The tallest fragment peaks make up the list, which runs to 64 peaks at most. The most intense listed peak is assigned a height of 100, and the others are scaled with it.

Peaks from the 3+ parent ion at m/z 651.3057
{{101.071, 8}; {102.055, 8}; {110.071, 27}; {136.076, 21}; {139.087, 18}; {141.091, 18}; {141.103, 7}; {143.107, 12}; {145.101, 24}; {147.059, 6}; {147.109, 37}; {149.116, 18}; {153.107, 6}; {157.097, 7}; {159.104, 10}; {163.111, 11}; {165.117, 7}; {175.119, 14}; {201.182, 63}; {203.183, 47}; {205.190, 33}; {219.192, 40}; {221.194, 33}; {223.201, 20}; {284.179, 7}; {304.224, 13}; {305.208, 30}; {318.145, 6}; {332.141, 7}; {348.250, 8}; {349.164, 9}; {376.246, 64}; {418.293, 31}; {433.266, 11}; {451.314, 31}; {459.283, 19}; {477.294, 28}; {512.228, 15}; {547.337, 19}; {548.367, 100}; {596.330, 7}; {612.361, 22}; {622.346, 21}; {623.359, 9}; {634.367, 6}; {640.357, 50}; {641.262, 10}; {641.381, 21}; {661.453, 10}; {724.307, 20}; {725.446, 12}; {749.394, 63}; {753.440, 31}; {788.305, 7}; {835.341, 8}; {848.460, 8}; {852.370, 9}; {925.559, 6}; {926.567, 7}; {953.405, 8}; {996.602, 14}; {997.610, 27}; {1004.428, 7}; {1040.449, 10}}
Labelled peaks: 175.119 y1 +R, 349.164 y2 +C[Propionamide], 512.228 y3 +Y, 641.262 y4 +E, 788.305 y5 +M[Oxidation], 418.293 b1 +[iTRAQ8plex]-L, 547.337 b2 +E, 634.367 b3 +S, 749.394 b4 +D, 848.460 b5 +V, 332.141 y2-NH3, 724.307 y5-CH4SO, 953.405 y7-CH4SO, 101.071 Imm-Q, 102.055 Imm-E, 136.076 Imm-Y
Best hit: [iTRAQ8plex]-LESDVSTQM[Oxidation]EYC[Propionamide]R
Estimated confidence: 0.90
Formula: C73[13C]7H130N21[15N]O30S2 | Monoisotopic mass: 1950.8970 Da | Precursor mass error: -0.9 ppm | Share of listed intensity explained: 20% | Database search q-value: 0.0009 | Taxon: Capra hircus | Observed mass: 1950.895 Da

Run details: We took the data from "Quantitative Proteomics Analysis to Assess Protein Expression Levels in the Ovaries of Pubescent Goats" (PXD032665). The sample comes from Capra hircus. Conditions of this sample: strain: Anhui white goat; material: ovary; itraq mix: prepubertal and pubertal ovaries. Proteolytic enzyme: trypsin. Instrument for these spectra: Q Exactive HF.